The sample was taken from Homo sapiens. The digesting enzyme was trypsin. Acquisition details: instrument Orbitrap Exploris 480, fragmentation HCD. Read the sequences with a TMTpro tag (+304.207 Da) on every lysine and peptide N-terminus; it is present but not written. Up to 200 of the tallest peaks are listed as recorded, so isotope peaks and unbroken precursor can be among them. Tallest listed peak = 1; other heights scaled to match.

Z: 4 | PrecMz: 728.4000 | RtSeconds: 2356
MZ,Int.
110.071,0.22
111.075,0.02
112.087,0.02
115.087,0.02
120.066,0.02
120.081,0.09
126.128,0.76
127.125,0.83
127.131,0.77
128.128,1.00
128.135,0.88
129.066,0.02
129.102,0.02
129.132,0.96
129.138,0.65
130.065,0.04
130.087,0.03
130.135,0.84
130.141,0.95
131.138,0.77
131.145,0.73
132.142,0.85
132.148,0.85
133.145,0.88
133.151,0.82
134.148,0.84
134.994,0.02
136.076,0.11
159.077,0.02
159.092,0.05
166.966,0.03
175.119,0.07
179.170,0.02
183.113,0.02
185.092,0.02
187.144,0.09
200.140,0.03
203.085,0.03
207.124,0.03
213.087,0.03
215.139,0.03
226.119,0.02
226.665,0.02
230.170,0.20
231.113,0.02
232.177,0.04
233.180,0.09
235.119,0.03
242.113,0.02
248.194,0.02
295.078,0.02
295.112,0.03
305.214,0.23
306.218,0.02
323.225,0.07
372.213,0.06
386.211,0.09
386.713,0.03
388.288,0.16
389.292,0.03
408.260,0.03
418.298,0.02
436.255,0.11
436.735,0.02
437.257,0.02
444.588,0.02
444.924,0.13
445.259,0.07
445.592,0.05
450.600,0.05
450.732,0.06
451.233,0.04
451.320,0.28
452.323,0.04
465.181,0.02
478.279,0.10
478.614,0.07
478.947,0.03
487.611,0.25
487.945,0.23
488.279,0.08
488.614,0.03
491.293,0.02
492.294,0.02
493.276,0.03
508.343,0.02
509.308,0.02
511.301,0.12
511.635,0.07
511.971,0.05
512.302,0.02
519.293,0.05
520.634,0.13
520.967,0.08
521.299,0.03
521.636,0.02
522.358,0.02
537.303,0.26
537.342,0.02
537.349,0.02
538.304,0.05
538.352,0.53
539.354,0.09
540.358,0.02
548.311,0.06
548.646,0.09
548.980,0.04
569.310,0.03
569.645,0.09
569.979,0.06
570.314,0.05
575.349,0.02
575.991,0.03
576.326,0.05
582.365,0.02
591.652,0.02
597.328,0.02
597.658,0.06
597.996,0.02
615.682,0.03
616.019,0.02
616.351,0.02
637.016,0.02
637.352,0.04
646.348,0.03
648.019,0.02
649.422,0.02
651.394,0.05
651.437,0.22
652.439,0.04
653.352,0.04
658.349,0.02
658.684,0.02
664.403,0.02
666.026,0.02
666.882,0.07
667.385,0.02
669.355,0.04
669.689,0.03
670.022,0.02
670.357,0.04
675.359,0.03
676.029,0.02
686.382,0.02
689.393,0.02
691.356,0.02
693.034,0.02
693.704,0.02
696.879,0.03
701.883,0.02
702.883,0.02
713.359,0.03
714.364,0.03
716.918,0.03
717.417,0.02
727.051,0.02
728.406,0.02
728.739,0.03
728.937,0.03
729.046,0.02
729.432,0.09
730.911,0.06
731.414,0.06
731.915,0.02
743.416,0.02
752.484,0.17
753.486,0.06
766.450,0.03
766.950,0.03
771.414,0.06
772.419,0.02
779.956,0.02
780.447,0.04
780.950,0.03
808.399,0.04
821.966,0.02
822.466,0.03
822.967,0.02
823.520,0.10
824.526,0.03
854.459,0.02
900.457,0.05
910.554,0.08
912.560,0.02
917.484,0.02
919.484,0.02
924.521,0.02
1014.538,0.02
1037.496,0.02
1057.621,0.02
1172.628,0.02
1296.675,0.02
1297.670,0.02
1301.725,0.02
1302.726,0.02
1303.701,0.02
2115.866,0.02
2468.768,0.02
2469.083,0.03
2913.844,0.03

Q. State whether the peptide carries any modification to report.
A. The answer is yes: oxidation on M9 and oxidation on M10.

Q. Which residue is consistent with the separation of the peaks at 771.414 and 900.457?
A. The observed gap, 129.043, agrees with the residue mass of glutamate (E), 129.043.

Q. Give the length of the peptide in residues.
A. The peptide has 17 residues.

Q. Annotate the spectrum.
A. 110.071 is immonium H, 111.075 is immonium H M+1, 120.081 is immonium F, 126.128 is tag reporter, 127.125 is tag reporter, 127.131 is tag reporter, 128.128 is tag reporter, 128.135 is tag reporter, 129.132 is tag reporter, 129.138 is tag reporter, 130.135 is tag reporter, 130.141 is tag reporter, 131.138 is tag reporter, 131.145 is tag reporter, 132.142 is tag reporter, 132.148 is tag reporter, 133.145 is tag reporter, 133.151 is tag reporter, 134.148 is tag reporter, 159.077 is internal-SA, 187.144 is internal-TL-CO, 207.124 is internal-PH-CO, 215.139 is internal-TL, 235.119 is internal-PH, 295.078 is internal-M[+15.9949]M[+15.9949], 295.112 is internal-M[+15.9949]F, 305.214 is cleaved tag, 306.218 is cleaved tag M+1, 386.211 is b4++, 386.713 is b4++ M+1, 408.260 is a1, 436.255 is b1, 437.257 is b1 M+1, 444.924 is b6+++, 445.259 is b6+++ M+1, 445.592 is b6+++ M+2, 450.732 is b5++, 451.233 is b5++ M+1, 451.320 is y1, 452.323 is y1 M+1, 487.611 is b7+++, 487.945 is b7+++ M+1, 488.279 is b7+++ M+2, 488.614 is b7+++ M+3, 509.308 is a2, 519.293 is b2-H2O, 520.634 is b8+++, 520.967 is b8+++ M+1, 521.299 is b8+++ M+2, 521.636 is b8+++ M+3, 537.303 is b2, 538.304 is b2 M+1, 538.352 is y2, 539.354 is y2 M+1, 540.358 is y2 M+2, 569.645 is b9+++, 569.979 is b9+++ M+1, 570.314 is b9+++ M+2, 651.437 is y3, 652.439 is y3 M+1, 666.882 is b6++, 667.385 is b6++ M+1, 730.911 is b7++, 731.414 is b7++ M+1, 731.915 is b7++ M+2, 743.416 is a4, 752.484 is y4, 753.486 is y4 M+1, 771.414 is b4, 772.419 is b4 M+1, 780.447 is b8++, 780.950 is b8++ M+1, 823.520 is y5, 824.526 is y5 M+1, 900.457 is b5, 910.554 is y6, 924.521 is internal-PHEKQ, 1057.621 is y7

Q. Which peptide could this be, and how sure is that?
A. MTPHEKQVM[+15.9949]M[+15.9949]FSATLSK
Match confidence: very strong, 99%

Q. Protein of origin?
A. Spliceosome RNA helicase DDX39B (DDX39B, Q13838), residues 217 to 233.

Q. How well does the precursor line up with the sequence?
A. The m/z should be 728.3981 in theory, so the error is +2.5 ppm.

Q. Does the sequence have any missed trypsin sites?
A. Missed sites: 1, after K6.

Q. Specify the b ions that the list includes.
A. b1, b2, b4, b5, b6, b7, b8 and b9.